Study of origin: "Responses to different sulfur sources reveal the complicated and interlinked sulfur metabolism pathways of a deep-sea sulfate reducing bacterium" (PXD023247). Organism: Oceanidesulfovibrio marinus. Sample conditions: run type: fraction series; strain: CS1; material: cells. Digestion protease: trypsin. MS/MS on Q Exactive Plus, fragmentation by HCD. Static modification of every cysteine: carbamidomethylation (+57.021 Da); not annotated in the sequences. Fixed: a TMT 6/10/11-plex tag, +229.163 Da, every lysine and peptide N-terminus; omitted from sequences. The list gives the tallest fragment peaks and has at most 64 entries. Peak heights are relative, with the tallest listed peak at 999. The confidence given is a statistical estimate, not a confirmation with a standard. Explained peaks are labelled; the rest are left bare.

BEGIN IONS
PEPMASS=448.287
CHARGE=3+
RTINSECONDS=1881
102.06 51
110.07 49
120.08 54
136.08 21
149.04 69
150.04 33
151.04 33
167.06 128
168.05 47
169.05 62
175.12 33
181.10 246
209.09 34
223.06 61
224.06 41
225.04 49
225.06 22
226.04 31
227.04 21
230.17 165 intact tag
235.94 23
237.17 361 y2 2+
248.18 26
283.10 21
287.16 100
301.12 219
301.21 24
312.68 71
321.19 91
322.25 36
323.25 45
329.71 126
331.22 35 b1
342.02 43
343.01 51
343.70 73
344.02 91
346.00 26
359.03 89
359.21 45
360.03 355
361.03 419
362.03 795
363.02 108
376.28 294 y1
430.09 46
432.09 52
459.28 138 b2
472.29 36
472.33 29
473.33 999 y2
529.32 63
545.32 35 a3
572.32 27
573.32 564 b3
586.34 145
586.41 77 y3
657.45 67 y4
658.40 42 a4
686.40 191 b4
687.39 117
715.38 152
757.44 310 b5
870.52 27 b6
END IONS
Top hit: TQNIALPK
Probability correct: 99%
PTMs: only the fixed ones
Formula: C55[13C]8H109N13[15N]2O16
Calculated mass: 1341.8386 Da
Matched intensity: 42%
Precursor neutral mass: 1341.839 Da
Order not fixed by the main ion series: none